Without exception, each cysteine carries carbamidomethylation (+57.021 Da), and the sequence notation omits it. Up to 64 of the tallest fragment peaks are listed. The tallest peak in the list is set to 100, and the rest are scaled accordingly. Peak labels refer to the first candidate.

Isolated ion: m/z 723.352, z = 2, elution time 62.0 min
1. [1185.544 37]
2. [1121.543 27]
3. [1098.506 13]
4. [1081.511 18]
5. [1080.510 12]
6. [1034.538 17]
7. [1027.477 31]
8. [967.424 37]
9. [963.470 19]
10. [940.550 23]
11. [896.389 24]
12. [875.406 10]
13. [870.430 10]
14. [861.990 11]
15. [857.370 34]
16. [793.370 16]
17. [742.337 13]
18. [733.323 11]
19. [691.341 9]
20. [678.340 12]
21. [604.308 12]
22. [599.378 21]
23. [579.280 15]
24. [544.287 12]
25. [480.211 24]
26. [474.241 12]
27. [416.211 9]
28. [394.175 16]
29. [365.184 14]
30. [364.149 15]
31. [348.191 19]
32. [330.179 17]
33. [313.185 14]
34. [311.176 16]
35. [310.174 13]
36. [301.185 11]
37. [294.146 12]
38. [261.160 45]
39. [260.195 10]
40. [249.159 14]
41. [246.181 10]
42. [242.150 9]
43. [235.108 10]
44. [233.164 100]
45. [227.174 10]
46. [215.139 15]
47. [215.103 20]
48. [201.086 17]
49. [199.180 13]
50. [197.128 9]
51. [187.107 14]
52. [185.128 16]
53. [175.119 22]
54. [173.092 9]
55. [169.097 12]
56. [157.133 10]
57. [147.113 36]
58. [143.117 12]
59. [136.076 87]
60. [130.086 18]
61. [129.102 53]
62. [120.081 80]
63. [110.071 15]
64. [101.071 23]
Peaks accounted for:
mz,ion
147.113,y1
294.146,y2
365.184,y3
480.211,y4
579.280,y5
742.337,y6
857.370,y7
1027.477,y9
1098.506,y10
1185.544,y11
261.160,b2
348.191,b3
1081.511,b10
129.102,y1-H2O
130.086,y1-NH3
301.185,y3-CH4SO
416.211,y4-CH4SO
678.340,y6-CH4SO
793.370,y7-CH4SO
963.470,y9-CH4SO
1080.510,y10-H2O
1121.543,y11-CH4SO
330.179,b3-H2O
233.164,a2
187.107,int(VD-CO)
215.103,int(VD)
235.108,int(FS)
242.150,int(AGI)
120.081,F immonium
136.076,Y immonium
Peptide call: IFSAGIDYVDAM[Oxidation]K, probability 99%
Formula: C65H100N14O21S; Intensity explained: 62%; Neutral mass: 1444.689 Da

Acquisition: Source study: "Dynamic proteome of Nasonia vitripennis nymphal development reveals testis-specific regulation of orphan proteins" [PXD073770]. organism=Nasonia vitripennis. Protease used: trypsin. Spectra from Q Exactive HF.